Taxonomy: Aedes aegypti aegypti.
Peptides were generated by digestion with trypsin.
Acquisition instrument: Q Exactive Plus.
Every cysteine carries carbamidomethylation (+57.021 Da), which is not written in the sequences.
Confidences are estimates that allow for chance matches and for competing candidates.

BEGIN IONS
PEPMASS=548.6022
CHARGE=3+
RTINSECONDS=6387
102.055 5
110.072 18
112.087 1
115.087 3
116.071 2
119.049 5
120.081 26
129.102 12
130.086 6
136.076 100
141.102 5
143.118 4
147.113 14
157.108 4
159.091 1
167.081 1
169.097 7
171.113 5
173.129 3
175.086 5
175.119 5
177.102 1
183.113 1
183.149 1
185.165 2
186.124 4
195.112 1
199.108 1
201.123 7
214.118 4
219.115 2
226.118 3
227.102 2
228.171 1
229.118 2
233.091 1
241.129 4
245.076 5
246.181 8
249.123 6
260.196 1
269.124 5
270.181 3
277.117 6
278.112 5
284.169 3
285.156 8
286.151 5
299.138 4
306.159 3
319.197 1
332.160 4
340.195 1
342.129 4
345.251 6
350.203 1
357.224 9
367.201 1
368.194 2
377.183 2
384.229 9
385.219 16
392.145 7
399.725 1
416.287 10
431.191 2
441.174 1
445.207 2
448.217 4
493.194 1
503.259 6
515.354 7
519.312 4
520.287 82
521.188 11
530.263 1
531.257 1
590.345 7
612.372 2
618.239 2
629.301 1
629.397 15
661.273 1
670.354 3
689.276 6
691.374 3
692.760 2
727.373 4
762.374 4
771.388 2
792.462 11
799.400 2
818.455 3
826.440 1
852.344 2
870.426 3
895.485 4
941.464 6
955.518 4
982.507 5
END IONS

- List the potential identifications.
  1) FEDEPAYYNVAVVK (confident, 99%)

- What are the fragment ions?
  E immonium (102.055) | F immonium (120.081) | y(1)-H2O (129.102) | y(1)-NH3 (130.086) | Y immonium (136.076) | internal PA-CO (141.102) | internal VA-CO (143.118) | y(1) (147.113) | internal PA (169.097) | internal VA (171.113) | y(3)^2 (173.129) | internal NV-CO (186.124) | internal EP-CO (199.108) | internal NV (214.118) | internal EP (227.102) | y(2)-H2O (228.171) | internal ED (245.076) | y(2) (246.181) | a(2) (249.123) | internal VAV (270.181) | b(2) (277.117) | internal YN (278.112) | internal NVA (285.156) | internal PAY (332.160) | internal DEP (342.129) | y(3) (345.251) | internal YNV (377.183) | b(3) (392.145) | y(4) (416.287) | internal YYN (441.174) | internal YNVA (448.217) | a(4) (493.194) | y(5) (515.354) | b(4) (521.188) | y(6)-NH3 (612.372) | b(5) (618.239) | y(6) (629.397) | b(6) (689.276) | y(7) (792.462) | b(7) (852.344) | y(8) (955.518)

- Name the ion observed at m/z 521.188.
  The peak at m/z 521.188 comes from b(4), that is, the first 4 residues (FEDE), charge 1+.

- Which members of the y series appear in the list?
  y1, y2, y3, y4, y5, y6, y7 and y8.